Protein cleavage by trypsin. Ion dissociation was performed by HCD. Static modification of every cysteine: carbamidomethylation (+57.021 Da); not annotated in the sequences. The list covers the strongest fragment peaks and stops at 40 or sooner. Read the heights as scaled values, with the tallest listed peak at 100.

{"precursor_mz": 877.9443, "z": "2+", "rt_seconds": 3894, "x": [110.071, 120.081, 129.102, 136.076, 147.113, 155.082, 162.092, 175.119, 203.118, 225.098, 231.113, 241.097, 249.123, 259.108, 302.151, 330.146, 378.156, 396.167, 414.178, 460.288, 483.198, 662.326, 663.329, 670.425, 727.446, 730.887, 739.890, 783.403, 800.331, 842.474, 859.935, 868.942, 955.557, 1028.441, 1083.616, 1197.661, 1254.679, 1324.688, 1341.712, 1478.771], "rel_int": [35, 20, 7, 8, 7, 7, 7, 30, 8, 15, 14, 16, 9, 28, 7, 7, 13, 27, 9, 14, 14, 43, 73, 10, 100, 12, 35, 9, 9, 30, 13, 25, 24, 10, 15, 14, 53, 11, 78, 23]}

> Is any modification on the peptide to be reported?
Yes, specifically acetylation on the N-terminus.

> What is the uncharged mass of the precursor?
That works out to 1753.874 Da: (m/z − 1.00728) × 2.

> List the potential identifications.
{"[Acetyl]-FSHSGNQLDGPITALR": "very high"}

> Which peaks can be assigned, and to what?
110.071: Imm-H
120.081: Imm-F
155.082: int GP
162.092: a1+
175.119: y1+
225.098: int SH
249.123: a2+
259.108: b2-H2O+
396.167: b3-H2O+
414.178: b3+
460.288: y4+
483.198: b4-H2O+
670.425: y6+
727.446: y7+
730.887: y14-H2O++
739.890: y14++
783.403: y15++
800.331: b7+
842.474: y8+
868.942: precursor-H2O++
955.557: y9+
1028.441: b9+
1083.616: y10+
1197.661: y11+
1254.679: y12+
1324.688: y13-NH3+
1341.712: y13+
1478.771: y14+

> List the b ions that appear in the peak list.
b3, b7 and b9.

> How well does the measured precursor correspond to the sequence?
The theoretical m/z is 877.9446, which gives an error of -0.4 ppm.